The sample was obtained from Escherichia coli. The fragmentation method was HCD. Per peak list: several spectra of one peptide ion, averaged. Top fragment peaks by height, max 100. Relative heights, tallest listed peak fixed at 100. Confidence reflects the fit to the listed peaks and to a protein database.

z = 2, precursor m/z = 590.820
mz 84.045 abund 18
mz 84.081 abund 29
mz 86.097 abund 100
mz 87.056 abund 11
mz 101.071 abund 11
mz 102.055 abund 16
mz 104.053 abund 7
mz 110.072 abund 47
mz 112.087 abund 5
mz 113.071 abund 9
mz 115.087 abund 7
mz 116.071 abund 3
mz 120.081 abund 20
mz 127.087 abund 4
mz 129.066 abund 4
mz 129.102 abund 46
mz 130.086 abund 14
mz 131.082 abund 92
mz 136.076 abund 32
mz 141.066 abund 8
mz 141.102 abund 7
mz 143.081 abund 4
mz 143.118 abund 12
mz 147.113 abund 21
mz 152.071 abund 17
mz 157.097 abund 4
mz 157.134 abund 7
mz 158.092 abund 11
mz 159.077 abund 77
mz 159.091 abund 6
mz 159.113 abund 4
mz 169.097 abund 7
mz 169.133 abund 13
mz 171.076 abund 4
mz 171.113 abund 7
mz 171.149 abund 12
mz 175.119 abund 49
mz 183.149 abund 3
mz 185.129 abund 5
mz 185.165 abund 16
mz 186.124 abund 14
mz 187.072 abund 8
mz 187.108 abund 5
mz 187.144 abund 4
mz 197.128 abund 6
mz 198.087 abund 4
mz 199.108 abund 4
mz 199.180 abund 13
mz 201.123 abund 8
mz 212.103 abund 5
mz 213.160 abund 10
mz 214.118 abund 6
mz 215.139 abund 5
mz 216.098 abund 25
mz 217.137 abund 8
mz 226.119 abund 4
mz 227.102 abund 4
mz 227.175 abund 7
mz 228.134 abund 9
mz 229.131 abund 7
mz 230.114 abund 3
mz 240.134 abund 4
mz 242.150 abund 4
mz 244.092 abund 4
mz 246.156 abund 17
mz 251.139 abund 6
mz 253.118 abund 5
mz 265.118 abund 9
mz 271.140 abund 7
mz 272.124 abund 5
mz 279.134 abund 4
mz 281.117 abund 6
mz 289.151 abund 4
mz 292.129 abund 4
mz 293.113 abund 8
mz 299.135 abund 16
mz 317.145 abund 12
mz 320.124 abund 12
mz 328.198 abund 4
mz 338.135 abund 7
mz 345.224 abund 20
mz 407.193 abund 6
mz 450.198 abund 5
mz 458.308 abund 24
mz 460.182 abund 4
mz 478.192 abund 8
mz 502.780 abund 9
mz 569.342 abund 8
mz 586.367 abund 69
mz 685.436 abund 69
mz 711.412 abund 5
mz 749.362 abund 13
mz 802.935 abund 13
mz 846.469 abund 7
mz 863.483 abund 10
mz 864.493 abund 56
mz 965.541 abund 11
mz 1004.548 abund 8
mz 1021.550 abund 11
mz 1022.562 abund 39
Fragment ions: y1 (175.119), y2 (246.156), y3 (345.224), y4 (458.308), y5 (586.367), y6 (685.436), y7 (864.493), y8 (965.541), y9 (1022.562), b2 (159.077), b3 (216.098), b4 (317.145), y1-NH3 (158.092), y2-NH3 (229.131), y3-NH3 (328.198), y5-NH3 (569.342), y9-H2O (1004.548), y9-H2O^2 (502.780), b2-H2O (141.066), b3-H2O (198.087), b4-H2O (299.135), b5-H2O (478.192), a2 (131.082), a4 (289.151), internal AG (129.066), internal VA-CO (143.118), internal VA (171.113), internal IV-CO (185.165), internal AGT-H2O (212.103), internal IV (213.160), internal VQ (228.134), internal AGT (230.114), internal QI (242.150), internal Y(ox)V-CO (251.139), internal TY(ox)-CO (253.118), internal Y(ox)V (279.134), internal TY(ox) (281.117), internal GTY(ox)-H2O (320.124), internal GTY(ox) (338.135), internal Y(ox)VQ (407.193), imm. Q-NH3 (84.045), imm. L/I (86.097), imm. Q (101.071), imm. R-NH3 (112.087), imm. Y (136.076)
Matches: {"SAGTY(ox)VQIVAR": 0.99}
Chemical formula: C51H85N15O17
Calculated monoisotopic mass: 1179.6248 Da
Bonds covered: 9 of 10
Source protein: Large ribosomal subunit protein uL2 (rplB, P60422)
Order not shown by the fragments: S1-A2